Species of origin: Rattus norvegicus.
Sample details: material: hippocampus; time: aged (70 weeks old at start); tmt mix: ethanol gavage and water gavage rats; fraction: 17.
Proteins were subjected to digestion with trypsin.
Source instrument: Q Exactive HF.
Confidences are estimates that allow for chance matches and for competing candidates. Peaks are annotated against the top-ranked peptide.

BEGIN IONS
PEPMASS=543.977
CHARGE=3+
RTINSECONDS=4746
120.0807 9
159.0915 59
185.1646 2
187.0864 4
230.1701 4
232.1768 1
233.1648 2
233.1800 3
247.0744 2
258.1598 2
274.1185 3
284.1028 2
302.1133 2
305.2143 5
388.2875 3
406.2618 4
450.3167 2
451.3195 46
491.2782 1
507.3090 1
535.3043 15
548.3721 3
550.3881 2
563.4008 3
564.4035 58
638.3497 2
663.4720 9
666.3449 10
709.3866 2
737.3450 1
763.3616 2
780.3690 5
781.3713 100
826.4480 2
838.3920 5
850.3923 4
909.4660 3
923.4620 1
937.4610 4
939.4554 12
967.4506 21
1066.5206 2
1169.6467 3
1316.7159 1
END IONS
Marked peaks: y1 (451.32), y2 (564.40), y3 (663.47), b1 (406.26), b2 (535.30), b3 (666.34), b4 (781.37), b5 (967.45), b6 (1066.52), b4-H2O (763.36), a2 (507.31), a3 (638.35), a5 (939.46), internal-MD (247.07), internal-DW-CO (274.12), internal-DW (302.11), W immonium (159.09), whole tag (305.21)
Candidates:
1. [TMTpro]-TEMDWVLK[TMTpro]: 99%
Elemental formula: C62[13C]14H122N12[15N]4O20S
Calculated mass: 1628.9093 Da
Cleavages seen: 7 of 7
Organism: Rattus norvegicus